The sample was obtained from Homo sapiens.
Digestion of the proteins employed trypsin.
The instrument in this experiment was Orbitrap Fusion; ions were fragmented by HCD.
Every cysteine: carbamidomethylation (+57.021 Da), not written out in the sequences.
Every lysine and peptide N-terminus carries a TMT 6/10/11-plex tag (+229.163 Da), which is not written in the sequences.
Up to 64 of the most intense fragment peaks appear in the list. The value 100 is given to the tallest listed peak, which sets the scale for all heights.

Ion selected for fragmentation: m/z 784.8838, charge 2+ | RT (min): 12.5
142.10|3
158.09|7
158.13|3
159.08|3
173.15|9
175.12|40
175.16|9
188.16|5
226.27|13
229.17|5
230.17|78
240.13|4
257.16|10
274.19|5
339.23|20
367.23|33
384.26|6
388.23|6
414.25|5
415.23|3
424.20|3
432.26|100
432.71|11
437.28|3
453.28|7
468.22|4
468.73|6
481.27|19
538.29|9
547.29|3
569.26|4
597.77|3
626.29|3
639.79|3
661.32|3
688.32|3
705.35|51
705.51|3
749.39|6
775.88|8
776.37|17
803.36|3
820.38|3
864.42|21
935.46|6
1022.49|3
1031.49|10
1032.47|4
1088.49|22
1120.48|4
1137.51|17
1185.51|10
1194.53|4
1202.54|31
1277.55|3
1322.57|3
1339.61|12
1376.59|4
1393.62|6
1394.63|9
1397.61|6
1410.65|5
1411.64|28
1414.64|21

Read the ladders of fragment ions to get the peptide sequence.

The precursor ion at m/z 784.8838 carries charge 2+, so its neutral mass is 1567.753 Da.

y ladder, starting at 19.018 for water plus a proton, read from the C-terminus:
y1 175.12: +156.10 = R
y2 274.19: +99.07 = V
y4 432.26: +158.07 = a gap (could be A + S, or G + T, in either order)
y5 547.29: +115.03 = D
y7 705.35: +158.06 = a gap (could be A + S, or G + T, in either order)
y8 820.38: +115.03 = D
y10 1031.49: +211.11 = a gap (could be N + P, in either order)
y11 1088.49: +57.00 = G
y12 1202.54: +114.05 = N
From the final y ion to the whole peptide (MH+): 366.22 = H with the terminal +229.16

b ions, from the N-terminus, starting at a proton (1.007):
b1 367.23: +366.22 = H with the terminal +229.16
b2 481.27: +114.04 = N
b3 538.29: +57.02 = G
b5 749.39: +211.10 = a gap (could be N + P, in either order)
b6 864.42: +115.03 = D
b7 935.46: +71.04 = A
b8 1022.49: +87.03 = S
b9 1137.51: +115.02 = D
b10 1194.53: +57.02 = G
b12 1394.63: +200.10 = a gap (could be L/I + S, or T + V, in either order)
Beyond the last b ion, up to the whole peptide (MH+, less water): 156.12 = R

Between the cleavages of b 1194.53 and y 274.19, by the precursor mass: 101.05 = T

What the steps support is HNG<211.10>DASDGTVR; they leave the rest open.

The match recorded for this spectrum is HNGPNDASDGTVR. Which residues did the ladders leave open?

PN weighs 211.096, for the gap of 211.10.
Whole peptide: calculated 1567.754 Da, measured 1567.753.

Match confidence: 0.99
Ions assigned:
- 175.12: y1
- 274.19: y2
- 432.26: y4
- 547.29: y5
- 705.35: y7
- 820.38: y8
- 1031.49: y10
- 1088.49: y11
- 1202.54: y12
- 367.23: b1
- 481.27: b2
- 538.29: b3
- 749.39: b5
- 864.42: b6
- 432.71: b6++
- 935.46: b7
- 468.22: b7++
- 1022.49: b8
- 1137.51: b9
- 569.26: b9++
- 1194.53: b10
- 597.77: b10++
- 1394.63: b12
- 158.09: y1-NH3
- 257.16: y2-NH3
- 414.25: y4-H2O
- 415.23: y4-NH3
- 688.32: y7-NH3
- 803.36: y8-NH3
- 1185.51: y12-NH3
- 424.20: b6-NH3++
- 1120.48: b9-NH3
- 1277.55: b11-H2O
- 639.79: b11-NH3++
- 339.23: a1
- 453.28: a2
- 775.88: p-H2O++
- 776.37: p-NH3++
- 159.08: internal AS
- 230.17: intact tag